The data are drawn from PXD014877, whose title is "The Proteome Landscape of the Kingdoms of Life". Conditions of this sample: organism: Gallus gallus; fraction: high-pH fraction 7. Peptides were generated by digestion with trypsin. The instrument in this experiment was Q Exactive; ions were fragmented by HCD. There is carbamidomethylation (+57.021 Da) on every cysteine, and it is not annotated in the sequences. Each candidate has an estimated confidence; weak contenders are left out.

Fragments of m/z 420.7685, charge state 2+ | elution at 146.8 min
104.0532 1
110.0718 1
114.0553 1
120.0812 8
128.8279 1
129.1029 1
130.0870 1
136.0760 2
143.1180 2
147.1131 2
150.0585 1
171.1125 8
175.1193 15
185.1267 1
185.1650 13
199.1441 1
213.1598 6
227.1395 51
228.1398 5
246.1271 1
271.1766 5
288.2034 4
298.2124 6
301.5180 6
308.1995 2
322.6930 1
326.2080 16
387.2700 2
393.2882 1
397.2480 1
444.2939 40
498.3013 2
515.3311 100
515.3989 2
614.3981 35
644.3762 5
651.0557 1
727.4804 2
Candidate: (ac)-ALVAGVIR
Confidence in the match: 99%
Elemental formula: C38H69N11O10; Mass error: -0.5 ppm; Backbone bonds with an ion: 7 of 7; Measured neutral mass: 839.522 Da
Peak identities: 114.0553 (b1) | 143.1180 (int VA-CO) | 171.1125 (int VA) | 175.1193 (y1) | 185.1650 (int LV-CO) | 199.1441 (a2) | 213.1598 (int LV) | 227.1395 (b2) | 271.1766 (y2-NH3) | 288.2034 (y2) | 298.2124 (a3) | 308.1995 (b3-H2O) | 326.2080 (b3) | 387.2700 (y3) | 397.2480 (b4) | 444.2939 (y4) | 498.3013 (y5-NH3) | 515.3311 (y5) | 614.3981 (y6) | 727.4804 (y7)